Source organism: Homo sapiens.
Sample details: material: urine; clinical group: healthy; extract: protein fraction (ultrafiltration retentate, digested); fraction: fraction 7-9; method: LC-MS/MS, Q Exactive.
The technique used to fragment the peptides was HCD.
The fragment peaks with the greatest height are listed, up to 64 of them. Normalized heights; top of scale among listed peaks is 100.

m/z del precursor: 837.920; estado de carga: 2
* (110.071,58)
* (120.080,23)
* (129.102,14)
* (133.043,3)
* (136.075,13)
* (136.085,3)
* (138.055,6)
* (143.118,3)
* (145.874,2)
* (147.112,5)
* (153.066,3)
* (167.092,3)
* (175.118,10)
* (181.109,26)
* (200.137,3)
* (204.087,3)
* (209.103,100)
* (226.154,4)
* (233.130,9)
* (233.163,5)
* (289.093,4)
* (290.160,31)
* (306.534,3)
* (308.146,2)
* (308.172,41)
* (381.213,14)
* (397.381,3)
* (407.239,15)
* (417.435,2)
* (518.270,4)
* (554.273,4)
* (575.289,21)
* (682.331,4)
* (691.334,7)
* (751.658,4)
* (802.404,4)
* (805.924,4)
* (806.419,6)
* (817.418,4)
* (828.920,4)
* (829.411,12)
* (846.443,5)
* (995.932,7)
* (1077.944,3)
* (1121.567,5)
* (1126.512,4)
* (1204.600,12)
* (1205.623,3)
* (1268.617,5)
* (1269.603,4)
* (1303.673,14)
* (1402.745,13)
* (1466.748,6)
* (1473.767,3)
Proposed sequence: HAVVM(+15.99)FQTAVGHSFK (confidence 90%)
Mods: oxidation on M5
Intensity explained: 79%
Protein match: Lysosome-associated membrane glycoprotein 3 (LAMP3, Q9UQV4)
Location: 324-338
Observed mass: 1673.825 Da
Order not shown by the fragments: H1-A2, F6-Q7, T8-V10
Peak identities:
b2	209.103
immonium H	110.071
b3	308.172
b3-H2O	290.160
a2	181.109
immonium F	120.080
y5	575.289
b4	407.239
y3	381.213
y12-CH4SO	1303.673
y1-H2O	129.102
y13-CH4SO	1402.745
y11-CH4SO	1204.600
b7	829.411
b13 2+	691.334
p-CH4SO 2+ iso1	806.419
y13	1466.748
y1	147.112
y8	846.443
y10	1121.567
y11	1268.617
b13-H2O 2+	682.331
p-H2O 2+	828.920
y4	518.270
p-CH4SO 2+	805.924
b5	554.273